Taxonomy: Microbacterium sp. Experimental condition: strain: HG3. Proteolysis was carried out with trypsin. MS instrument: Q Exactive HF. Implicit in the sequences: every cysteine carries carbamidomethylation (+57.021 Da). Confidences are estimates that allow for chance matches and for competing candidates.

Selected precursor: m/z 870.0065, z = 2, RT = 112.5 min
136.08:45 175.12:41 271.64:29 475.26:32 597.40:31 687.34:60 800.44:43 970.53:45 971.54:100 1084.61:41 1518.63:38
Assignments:
175.12 y1+ +R
475.26 y5+
687.34 y7+ +PD
800.44 y8+ +L
970.53 y10+ +GL
Proposed peptide: SLTALAVLGLLPDGATAR
Conf.: very likely
PTMs: none
Elemental formula: C77H135N21O24
Intensity explained: 44%
Bond coverage: 5 of 17
Order taken from the database: S1-L8, G9-L10, P12-D13, G14-A17